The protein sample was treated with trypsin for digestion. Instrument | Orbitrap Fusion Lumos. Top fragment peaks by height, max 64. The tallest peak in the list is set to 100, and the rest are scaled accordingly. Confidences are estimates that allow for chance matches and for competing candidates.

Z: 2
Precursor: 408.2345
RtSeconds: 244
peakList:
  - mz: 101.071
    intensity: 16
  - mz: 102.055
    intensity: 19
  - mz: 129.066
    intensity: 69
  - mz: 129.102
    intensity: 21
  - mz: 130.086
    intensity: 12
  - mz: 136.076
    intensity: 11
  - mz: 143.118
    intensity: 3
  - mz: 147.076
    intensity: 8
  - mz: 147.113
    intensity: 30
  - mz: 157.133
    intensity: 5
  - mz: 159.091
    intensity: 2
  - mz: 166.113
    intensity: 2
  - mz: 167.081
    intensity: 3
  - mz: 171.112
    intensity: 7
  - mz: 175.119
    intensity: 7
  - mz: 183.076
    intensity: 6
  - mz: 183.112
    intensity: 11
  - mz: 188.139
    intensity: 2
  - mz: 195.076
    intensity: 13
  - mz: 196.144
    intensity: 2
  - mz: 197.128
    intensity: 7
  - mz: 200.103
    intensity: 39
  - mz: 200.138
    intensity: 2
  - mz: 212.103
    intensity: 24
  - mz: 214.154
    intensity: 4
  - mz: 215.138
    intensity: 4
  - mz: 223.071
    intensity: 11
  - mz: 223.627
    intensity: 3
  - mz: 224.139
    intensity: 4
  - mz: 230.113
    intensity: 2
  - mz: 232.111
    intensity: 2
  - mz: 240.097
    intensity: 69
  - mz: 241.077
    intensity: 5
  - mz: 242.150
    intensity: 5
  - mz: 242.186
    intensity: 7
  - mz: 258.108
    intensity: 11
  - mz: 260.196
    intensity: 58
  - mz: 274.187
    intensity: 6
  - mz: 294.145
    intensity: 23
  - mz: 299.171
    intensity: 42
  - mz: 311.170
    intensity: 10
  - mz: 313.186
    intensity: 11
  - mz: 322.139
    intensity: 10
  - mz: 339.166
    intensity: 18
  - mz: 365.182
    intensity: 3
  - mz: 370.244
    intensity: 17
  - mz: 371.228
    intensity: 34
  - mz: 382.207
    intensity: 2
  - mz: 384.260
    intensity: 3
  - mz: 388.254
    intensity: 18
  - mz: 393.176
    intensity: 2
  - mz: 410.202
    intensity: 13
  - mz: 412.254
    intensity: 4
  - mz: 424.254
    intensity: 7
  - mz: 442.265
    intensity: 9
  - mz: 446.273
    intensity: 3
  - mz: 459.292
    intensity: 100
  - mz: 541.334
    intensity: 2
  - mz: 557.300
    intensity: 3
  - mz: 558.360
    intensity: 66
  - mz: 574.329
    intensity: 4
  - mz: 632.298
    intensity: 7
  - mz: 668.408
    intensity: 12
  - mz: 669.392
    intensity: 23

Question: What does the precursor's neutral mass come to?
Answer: The calculation (m/z − 1.00728) × 2 returns 814.454 Da.

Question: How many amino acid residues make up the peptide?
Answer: Length: 7 residues.

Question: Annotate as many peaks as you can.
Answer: y1 +K = 147.113, y2 +L = 260.196, y3 +Q = 388.254, y4 +A = 459.292, y5 +V = 558.360, b2 +EQ = 258.108, y1-H2O = 129.102, y1-NH3 = 130.086, y2-H2O = 242.186, y3-H2O = 370.244, y3-NH3 = 371.228, y4-NH3 = 442.265, y5-NH3 = 541.334, y6-NH3 = 669.392, b2-H2O = 240.097, b3-H2O = 339.166, b4-H2O = 410.202, a1 = 102.055, a2 = 230.113, internal VA-CO = 143.118, internal VA = 171.112, internal AQ = 200.103, internal QL-CO = 214.154, internal QL = 242.150, internal QVA = 299.171, internal AQL = 313.186, internal VAQL = 412.254, imm(Q) = 101.071

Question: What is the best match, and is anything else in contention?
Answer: EQVAQLK (near certain, 99%)

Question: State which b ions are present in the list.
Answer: b2.